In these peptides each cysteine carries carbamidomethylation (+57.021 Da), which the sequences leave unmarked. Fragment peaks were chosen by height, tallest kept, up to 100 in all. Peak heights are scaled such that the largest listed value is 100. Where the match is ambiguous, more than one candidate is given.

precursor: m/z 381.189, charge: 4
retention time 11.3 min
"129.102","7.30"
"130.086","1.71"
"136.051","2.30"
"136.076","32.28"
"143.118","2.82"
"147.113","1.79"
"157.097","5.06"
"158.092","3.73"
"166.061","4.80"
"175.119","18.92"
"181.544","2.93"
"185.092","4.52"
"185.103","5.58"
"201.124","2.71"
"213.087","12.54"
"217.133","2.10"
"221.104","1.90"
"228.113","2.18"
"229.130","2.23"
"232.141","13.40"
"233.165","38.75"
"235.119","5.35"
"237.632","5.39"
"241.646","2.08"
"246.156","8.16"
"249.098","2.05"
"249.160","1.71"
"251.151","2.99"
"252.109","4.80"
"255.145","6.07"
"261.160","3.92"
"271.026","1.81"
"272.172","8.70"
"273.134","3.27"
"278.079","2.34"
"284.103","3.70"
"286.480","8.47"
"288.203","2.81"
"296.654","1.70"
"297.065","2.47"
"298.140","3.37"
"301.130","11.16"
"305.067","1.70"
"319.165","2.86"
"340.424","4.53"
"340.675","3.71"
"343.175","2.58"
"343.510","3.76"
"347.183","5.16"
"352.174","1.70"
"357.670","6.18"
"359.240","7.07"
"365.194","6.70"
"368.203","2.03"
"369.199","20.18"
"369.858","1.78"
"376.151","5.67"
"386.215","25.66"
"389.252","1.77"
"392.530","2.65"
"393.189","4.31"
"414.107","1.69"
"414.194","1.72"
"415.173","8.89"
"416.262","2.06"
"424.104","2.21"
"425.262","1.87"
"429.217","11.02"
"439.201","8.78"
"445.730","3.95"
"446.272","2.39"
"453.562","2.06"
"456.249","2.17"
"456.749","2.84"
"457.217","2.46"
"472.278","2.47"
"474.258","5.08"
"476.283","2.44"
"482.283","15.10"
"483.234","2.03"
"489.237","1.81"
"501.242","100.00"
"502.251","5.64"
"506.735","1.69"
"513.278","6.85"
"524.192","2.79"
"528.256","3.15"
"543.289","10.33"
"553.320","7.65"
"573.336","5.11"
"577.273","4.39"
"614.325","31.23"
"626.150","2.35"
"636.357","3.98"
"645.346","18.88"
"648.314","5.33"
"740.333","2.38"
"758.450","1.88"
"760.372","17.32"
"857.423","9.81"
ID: YHNLHPDYIHGR (99%)
Modified residues: none | Elemental formula: C69H96N22O18 | Calculated mass: 1520.7273 Da | Intensity explained: 36% | Observed mass: 1520.727 Da | Stretches of unproven order: none
Annotated peaks: 136.08 = Imm-Y; 158.09 = y1-NH3+; 175.12 = y1+; 185.10 = y3++; 232.14 = y2+; 241.65 = y4++; 273.13 = a2+; 286.48 = y7+++; 301.13 = b2+; 340.42 = y11++++; 340.68 = y11++++ isotope; 352.17 = y3-NH3+; 365.19 = internal HNL; 369.20 = y3+; 369.86 = y9+++; 376.15 = internal PDY; 415.17 = b3+; 429.22 = y7++; 439.20 = b7++; 453.56 = y11+++; 482.28 = y4+; 489.24 = y8-NH3++; 502.25 = internal HNLH; 528.26 = b4+; 577.27 = b9++; 645.35 = y5+; 760.37 = y6+; 857.42 = y7+

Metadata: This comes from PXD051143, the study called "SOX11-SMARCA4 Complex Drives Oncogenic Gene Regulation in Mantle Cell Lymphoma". Species: Homo sapiens. The sample: strain: JVM2; material: nuclear protein extract; genotype: BioID2 only (control); treatment: doxycycline 0.1 ug/mL and biotin 50 uM; time: 24 h; extract: streptavidin pull-down of biotinylated proteins. Protease used: trypsin. Which instrument and fragmentation? Orbitrap Fusion Lumos and HCD.